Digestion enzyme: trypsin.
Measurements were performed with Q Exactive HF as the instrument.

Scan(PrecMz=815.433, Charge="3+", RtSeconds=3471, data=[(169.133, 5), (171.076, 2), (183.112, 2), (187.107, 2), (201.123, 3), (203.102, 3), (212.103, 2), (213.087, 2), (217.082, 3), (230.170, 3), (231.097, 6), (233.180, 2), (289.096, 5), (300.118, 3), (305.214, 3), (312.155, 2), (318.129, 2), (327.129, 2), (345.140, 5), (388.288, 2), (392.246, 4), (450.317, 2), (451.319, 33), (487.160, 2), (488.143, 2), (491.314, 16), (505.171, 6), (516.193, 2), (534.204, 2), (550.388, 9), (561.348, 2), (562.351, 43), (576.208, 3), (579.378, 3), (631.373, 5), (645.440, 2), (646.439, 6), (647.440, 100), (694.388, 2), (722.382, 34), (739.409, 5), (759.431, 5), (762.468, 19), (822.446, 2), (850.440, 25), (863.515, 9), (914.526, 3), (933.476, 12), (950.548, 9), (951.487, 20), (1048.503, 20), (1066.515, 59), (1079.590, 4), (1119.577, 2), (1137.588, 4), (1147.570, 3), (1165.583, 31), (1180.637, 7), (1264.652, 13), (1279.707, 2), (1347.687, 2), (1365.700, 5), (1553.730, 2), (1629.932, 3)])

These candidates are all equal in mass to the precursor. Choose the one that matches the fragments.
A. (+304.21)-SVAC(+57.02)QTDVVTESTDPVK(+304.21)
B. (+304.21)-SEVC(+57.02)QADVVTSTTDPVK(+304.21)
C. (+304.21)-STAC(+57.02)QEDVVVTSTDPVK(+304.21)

A; (+304.21)-SVAC(+57.02)QTDVVTESTDPVK(+304.21).

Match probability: 99%
Ions assigned:
- 183.112: VT-H2O internal
- 201.123: VT internal
- 203.102: TE-CO internal
- 213.087: DP internal
- 217.082: TD internal
- 231.097: TE internal
- 289.096: C(+57.02)Q internal
- 300.118: TES-H2O internal
- 305.214: cleaved tag
- 312.155: DPV internal
- 318.129: TES internal
- 327.129: QTD-H2O internal
- 345.140: QTD internal
- 392.246: b1
- 451.319: y1
- 491.314: b2
- 505.171: C(+57.02)QTD internal
- 550.388: y2
- 562.351: b3
- 647.440: y3
- 694.388: a4
- 722.382: b4
- 762.468: y4
- 822.446: a5
- 850.440: b5
- 863.515: y5
- 933.476: b6-H2O
- 950.548: y6
- 951.487: b6
- 1048.503: b7-H2O
- 1066.515: b7
- 1079.590: y7
- 1137.588: a8
- 1147.570: b8-H2O
- 1165.583: b8
- 1180.637: y8
- 1264.652: b9
- 1279.707: y9
- 1347.687: b10-H2O
- 1365.700: b10